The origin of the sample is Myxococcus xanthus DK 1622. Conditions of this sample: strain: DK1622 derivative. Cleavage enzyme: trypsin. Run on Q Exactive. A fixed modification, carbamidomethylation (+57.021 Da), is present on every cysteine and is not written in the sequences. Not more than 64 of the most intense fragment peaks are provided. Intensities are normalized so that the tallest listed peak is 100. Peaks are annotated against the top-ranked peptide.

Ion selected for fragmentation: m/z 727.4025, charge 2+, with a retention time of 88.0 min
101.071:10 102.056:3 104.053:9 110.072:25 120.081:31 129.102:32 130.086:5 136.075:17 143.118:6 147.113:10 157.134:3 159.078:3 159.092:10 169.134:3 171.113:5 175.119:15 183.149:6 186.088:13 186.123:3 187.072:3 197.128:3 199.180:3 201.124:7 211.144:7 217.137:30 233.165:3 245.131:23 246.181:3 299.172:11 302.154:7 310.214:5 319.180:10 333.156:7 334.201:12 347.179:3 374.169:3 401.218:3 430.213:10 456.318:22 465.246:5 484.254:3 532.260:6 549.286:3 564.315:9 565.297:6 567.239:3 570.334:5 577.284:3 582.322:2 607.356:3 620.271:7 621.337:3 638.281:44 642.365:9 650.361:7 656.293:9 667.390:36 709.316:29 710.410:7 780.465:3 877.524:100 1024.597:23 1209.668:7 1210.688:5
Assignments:
immonium Q	101.07
immonium M	104.05
immonium F	120.08
internal LG-28	143.12
internal LG	171.11
y1	175.12
internal PL-28	183.15
internal GQ	186.09
internal PL	211.14
a2	217.14
b2	245.13
internal LGQ	299.17
b3	302.15
internal GQF	333.16
y7^2	334.20
b4	430.21
a5	549.29
y6	570.33
b5	577.28
y7-17	650.36
y7	667.39
y8	780.47
y9	877.52
y10	1024.60
y12	1209.67
Peptide matches:
#1 MLGQFPLPPLAGGR (almost certain)
Mods: none
Formula: C67H108N18O16S
Calculated monoisotopic mass: 1452.7911 Da
Matched intensity: 54%
Bond coverage: 8 of 13
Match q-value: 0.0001
Organism: Myxococcus xanthus